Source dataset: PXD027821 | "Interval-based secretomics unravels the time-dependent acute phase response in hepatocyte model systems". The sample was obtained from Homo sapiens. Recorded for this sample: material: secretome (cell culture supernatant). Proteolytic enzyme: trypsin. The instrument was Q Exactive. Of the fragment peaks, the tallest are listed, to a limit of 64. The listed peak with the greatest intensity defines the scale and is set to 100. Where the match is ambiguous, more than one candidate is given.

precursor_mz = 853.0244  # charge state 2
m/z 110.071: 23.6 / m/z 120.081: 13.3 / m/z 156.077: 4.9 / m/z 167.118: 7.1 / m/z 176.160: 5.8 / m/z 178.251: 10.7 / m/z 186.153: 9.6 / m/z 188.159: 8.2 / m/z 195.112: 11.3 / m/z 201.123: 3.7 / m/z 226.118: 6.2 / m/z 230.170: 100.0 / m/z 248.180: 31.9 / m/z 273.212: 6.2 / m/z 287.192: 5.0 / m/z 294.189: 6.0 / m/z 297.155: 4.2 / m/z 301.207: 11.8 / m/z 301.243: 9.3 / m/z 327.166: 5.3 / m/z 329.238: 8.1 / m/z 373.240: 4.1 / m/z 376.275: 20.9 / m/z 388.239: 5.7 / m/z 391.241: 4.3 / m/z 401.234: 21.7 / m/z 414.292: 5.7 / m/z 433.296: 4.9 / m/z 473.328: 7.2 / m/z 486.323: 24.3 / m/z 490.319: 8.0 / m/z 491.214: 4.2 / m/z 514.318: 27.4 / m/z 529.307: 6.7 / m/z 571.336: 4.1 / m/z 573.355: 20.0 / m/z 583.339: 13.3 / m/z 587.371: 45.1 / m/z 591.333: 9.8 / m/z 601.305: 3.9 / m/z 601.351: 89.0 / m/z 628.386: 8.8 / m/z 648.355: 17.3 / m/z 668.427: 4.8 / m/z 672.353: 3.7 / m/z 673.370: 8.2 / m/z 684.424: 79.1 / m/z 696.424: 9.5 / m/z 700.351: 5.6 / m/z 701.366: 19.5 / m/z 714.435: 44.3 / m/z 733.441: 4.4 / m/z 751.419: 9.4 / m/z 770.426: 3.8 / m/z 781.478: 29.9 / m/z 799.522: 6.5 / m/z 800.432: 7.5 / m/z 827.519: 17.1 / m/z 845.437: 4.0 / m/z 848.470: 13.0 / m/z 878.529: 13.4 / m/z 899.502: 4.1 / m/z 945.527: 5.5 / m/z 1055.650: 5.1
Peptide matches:
1) (tmt)-GGGLSLLPPPPGGK(tmt) (99%)
Modified residues: a TMT 6/10/11-plex tag on the N-terminus and a TMT 6/10/11-plex tag on K14 | Calculated mass: 1704.0340 Da | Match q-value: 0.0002 | Source protein: Adaptin ear-binding coat-associated protein 1 (NECAP1, Q8NC96) | Protein's organism: Homo sapiens | Order not fixed by the main ion series: none
Fragment matches:
mz,ion
230.170,cleaved tag
601.351,b5+
684.424,y5+
587.371,y4+
714.435,b6+
781.478,y6+
514.318,b4+
486.323,a4+
401.234,b3+
376.275,y1+
573.355,a5+
827.519,b7+
878.529,y7+
583.339,b5-H2O+
195.112,internal PP
696.424,b6-H2O+
490.319,y3+
167.118,internal PP-CO
799.522,a7+
287.192,b1+
433.296,y2+
373.240,a3+
201.123,internal LS